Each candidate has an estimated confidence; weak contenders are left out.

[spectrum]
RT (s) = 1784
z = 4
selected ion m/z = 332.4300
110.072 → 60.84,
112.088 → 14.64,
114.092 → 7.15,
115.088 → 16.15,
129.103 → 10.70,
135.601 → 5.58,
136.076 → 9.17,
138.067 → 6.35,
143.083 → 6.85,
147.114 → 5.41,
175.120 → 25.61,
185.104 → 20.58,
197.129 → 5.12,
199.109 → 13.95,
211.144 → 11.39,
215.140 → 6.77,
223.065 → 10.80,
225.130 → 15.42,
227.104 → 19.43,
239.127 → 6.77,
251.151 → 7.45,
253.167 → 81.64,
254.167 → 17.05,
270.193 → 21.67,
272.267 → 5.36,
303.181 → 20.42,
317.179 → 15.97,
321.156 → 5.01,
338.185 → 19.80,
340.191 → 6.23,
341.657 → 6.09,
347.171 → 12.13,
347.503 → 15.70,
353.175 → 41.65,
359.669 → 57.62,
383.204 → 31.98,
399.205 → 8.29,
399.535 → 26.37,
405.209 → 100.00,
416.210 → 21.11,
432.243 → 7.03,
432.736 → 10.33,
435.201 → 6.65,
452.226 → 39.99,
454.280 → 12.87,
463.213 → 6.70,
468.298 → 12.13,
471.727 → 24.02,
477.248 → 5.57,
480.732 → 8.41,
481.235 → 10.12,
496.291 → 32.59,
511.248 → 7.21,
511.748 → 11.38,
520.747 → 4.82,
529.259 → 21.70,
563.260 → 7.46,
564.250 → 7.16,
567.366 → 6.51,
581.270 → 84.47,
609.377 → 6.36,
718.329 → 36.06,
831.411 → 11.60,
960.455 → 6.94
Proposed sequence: IRPEIHENYR
Match confidence: 0.99
Lower-ranked matches: none
PTMs: none | Molecular formula: C58H91N19O17 | Calculated mass: 1325.6840 Da | Explained intensity: 73% | Bonds covered: 9 of 9 | Source protein: V-type proton ATPase subunit G 1 (ATP6V1G1, O75348) | Location: 106-115 | Precursor neutral mass: 1325.691 Da
Fragment assignments: 175.12 -> y1, 338.19 -> y2, 452.23 -> y3, 581.27 -> y4, 718.33 -> y5, 359.67 -> y5^2+, 831.41 -> y6, 416.21 -> y6^2+, 960.46 -> y7, 480.73 -> y7^2+, 529.26 -> y8^2+, 353.18 -> y8^3+, 405.21 -> y9^3+, 270.19 -> b2, 135.60 -> b2^2+, 496.29 -> b4, 609.38 -> b5, 321.16 -> y2-17, 435.20 -> y3-17, 563.26 -> y4-18, 564.25 -> y4-17, 471.73 -> y7-18^2+, 520.75 -> y8-17^2+, 253.17 -> b2-17, 468.30 -> a4, 199.11 -> internal PE-28, 227.10 -> internal PE, 251.15 -> internal IH, 340.19 -> internal PEI, 383.20 -> internal RPE, 477.25 -> internal PEIH, 110.07 -> imm(H), 112.09 -> imm(R-17), 136.08 -> imm(Y), 481.24 -> y7^2+ M+1

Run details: The origin of the sample is Homo sapiens. Fragmentation used: HCD.